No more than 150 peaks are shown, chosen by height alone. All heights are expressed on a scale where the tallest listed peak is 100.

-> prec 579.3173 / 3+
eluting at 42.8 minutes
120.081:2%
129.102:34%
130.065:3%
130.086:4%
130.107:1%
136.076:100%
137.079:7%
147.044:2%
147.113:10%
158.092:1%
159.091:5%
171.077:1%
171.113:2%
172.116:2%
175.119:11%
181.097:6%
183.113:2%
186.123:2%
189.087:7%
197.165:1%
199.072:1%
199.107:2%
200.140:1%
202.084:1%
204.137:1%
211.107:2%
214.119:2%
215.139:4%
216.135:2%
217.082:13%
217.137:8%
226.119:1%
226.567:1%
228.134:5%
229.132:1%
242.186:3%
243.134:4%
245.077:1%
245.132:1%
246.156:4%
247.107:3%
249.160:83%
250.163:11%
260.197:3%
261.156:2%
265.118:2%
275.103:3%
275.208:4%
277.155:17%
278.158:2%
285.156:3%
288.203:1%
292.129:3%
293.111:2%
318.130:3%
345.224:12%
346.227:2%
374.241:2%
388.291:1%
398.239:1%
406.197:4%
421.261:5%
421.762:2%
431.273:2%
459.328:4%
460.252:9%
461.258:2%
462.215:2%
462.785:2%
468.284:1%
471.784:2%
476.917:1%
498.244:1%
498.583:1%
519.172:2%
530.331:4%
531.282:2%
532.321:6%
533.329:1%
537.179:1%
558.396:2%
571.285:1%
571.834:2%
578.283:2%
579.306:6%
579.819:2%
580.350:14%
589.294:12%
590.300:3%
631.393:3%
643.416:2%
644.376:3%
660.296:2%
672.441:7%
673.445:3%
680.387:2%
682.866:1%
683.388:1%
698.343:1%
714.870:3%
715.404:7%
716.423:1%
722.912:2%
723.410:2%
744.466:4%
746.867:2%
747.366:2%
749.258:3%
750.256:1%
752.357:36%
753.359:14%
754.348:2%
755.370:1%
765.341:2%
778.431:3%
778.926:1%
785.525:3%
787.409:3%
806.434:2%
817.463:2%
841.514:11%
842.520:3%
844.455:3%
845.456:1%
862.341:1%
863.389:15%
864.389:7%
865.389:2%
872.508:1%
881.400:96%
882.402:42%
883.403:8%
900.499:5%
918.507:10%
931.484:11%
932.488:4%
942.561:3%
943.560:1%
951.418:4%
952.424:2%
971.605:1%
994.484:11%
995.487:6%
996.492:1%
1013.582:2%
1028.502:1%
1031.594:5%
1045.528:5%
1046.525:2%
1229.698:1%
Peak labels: y1 at 147.113 | y2 at 275.208 | y3 at 388.291 | y4 at 459.328 | y5 at 558.396 | y6 at 672.441 | y7 at 785.525 | y8 at 971.605 | y10 at 1229.698 | y12 2+ at 722.912 | b2 at 292.129 | b6 at 765.341 | b7 at 951.418 | y1-H2O at 129.102 | y1-NH3 at 130.086 | y13-NH3 2+ at 778.431 | b2-NH3 at 275.103 | internal NVA at 285.156 | internal INVA at 398.239 | imm(Y) at 136.076 | imm(W) at 159.091 | y1-H2O iso1 at 130.107 | imm(Y) iso1 at 137.079 | y6 iso1 at 673.445 | y12 2+ iso1 at 723.410 | y13-NH3 2+ iso1 at 778.926 | b7 iso1 at 952.424
Best match: YQSKEEWINVAIKK (99%)
Calculated mass: 1734.9305 Da; Error: -0.2 ppm; Matched intensity: 23%; Organism: Fervidobacterium pennivorans; Order not shown by the fragments: Y1-Q2, S3-K4
Probable co-eluting peptide: YIEYEDVAR, charge 2, m/z 579.28; its peaks: y1 at 175.119 | y2 at 246.156 | b2 at 277.155 | y3 at 345.224 | b3 at 406.197 | y4 at 460.252 | y5 at 589.294 | y6 at 752.357 | y7 at 881.400 | y8 at 994.484

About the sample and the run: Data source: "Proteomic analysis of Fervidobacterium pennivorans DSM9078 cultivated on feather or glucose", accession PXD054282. Sample from Fervidobacterium pennivorans DSM 9078. The sample: strain: DSM 9078; genome: CP003260. Enzyme used for proteolysis: trypsin. Mass spectrometer used: Orbitrap Exploris 480.